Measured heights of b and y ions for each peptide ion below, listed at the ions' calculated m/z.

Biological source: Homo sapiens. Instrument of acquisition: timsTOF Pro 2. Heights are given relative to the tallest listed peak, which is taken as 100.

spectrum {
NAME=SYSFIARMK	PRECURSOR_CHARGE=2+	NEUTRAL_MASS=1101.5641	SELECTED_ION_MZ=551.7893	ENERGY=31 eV
852.476  100 = y7
505.292  37 = y4
618.376  37 = y5
765.444  35 = y6
251.103  27 = b2
338.135  18 = b3
598.287  14 = b5
825.425  12 = b7
956.466  9 = b8
}

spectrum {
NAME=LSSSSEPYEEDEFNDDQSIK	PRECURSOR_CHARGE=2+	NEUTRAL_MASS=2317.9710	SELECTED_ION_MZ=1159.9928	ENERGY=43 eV
705.341  100 = y6
475.287  76 = y4
819.384  76 = y7
1109.463  70 = b10
591.262  67 = b6
980.421  63 = b9
1210.522  61 = y10
1095.495  39 = y9
}

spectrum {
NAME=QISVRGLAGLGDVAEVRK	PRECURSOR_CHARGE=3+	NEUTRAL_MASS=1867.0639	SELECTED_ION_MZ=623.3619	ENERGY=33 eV
602.362  100 = y5
882.516  73 = b9
813.968  68 = y16 2+
437.243  59 = y8 2+
701.430  53 = y6
720.918  44 = y14 2+
351.219  43 = y6 2+
584.328  43 = b12 2+
770.452  42 = y15 2+
441.761  41 = b9 2+
870.510  40 = y17 2+
531.325  39 = y4
873.479  39 = y8
669.380  38 = b14 2+
402.282  36 = y3
493.785  36 = y9 2+
557.814  36 = y11 2+
861.487  36 = b17 2+
266.166  30 = y4 2+
754.457  30 = b7
986.563  29 = y9
641.373  27 = b6
825.494  26 = b8
816.457  25 = y7
1284.727  23 = y13
522.296  22 = y10 2+
408.732  20 = y7 2+
995.600  19 = b10
1043.584  19 = y10
1114.621  18 = y11
303.214  16 = y2
1052.621  15 = b11
1167.648  13 = b12
1337.754  3 = b14
}

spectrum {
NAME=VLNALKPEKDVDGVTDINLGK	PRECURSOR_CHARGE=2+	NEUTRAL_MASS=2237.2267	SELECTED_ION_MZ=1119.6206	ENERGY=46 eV
327.203  100 = b3
544.345  87 = y5
865.514  58 = b8
659.372  20 = y6
916.510  11 = y9
}

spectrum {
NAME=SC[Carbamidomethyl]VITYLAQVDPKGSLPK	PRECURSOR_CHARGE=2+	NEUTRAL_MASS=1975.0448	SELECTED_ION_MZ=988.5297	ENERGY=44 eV
841.478  100 = y8
347.138  87 = b3
460.222  85 = b4
1135.582  82 = b10
908.455  81 = b8
726.451  71 = y7
1250.609  60 = b11
1036.513  56 = b9
1068.605  52 = y10
1252.726  52 = y12
940.546  50 = y9
1139.642  32 = y11
244.166  11 = y2
}

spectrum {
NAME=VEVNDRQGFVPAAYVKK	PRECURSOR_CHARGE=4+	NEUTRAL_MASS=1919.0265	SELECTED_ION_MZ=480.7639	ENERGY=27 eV
776.466  100 = y7
608.377  32 = y5
679.414  29 = y6
1045.506  28 = b9
388.737  26 = y7 2+
537.340  26 = y4
739.909  24 = y13 2+
898.438  21 = b8
449.723  20 = b8 2+
328.187  17 = b3
374.276  16 = y3
229.118  14 = b2
713.358  13 = b6
796.931  13 = y14 2+
523.257  13 = b9 2+
438.271  13 = y8 2+
621.317  13 = b11 2+
572.791  12 = b10 2+
682.396  11 = y12 2+
275.208  10 = y2
357.182  10 = b6 2+
421.212  10 = b7 2+
846.465  8 = y15 2+
1144.575  7 = b10
841.416  5 = b7
875.535  2 = y8
}

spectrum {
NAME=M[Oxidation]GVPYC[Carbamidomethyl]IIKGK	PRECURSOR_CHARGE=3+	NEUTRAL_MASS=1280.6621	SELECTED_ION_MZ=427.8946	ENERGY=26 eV
304.133  100 = b3
441.249  66 = y7 2+
489.776  57 = y8 2+
718.428  55 = y6
401.185  43 = b4
558.397  38 = y5
978.544  26 = y8
}

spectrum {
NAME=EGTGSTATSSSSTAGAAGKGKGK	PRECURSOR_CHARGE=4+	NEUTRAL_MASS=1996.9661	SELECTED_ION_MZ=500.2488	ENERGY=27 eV
516.793  100 = y12 2+
560.309  95 = y13 2+
473.277  91 = y11 2+
773.463  78 = y9
603.826  75 = y14 2+
844.500  74 = y10
697.865  67 = y16 2+
966.401  66 = b11
432.173  54 = b5
647.341  49 = y15 2+
574.367  38 = y6
533.220  33 = b6
945.548  23 = y11
}